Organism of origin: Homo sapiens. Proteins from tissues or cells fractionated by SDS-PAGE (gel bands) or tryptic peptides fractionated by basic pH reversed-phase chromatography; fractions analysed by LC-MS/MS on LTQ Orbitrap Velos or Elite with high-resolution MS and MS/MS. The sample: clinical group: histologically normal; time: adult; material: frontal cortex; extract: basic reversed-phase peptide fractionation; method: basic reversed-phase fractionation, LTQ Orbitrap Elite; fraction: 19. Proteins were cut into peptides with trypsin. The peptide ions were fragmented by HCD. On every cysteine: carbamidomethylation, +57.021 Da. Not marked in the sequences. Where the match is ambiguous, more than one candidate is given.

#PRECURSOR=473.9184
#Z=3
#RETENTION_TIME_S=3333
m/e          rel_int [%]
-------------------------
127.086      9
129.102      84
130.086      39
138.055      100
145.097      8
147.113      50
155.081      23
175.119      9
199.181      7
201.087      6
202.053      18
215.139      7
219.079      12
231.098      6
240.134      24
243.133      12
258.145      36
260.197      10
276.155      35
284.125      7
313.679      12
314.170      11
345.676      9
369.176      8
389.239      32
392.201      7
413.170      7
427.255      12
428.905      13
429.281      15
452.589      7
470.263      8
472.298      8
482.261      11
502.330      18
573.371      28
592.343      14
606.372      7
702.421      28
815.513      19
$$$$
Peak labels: 129.102: y1-18, 130.086: y1-17, 147.113: y1, 155.081: b2-64, 219.079: b2, 258.145: y2-18, 276.155: y2, 284.125: b3-64, 314.170: internal-LEA, 389.239: y3, 427.255: internal-LEAL, 452.589: precursor-64(3+), 472.298: y8(2+), 502.330: y4
Best candidate: AM(ox)EEKLEALLEK
Posterior probability: 0.99
Elemental formula: C61H106N14O22S; Monoisotopic mass: 1418.7327 Da; Precursor mass error: +0.5 ppm; Intensity explained: 48%; Bonds covered: 6 of 11; Species: Homo sapiens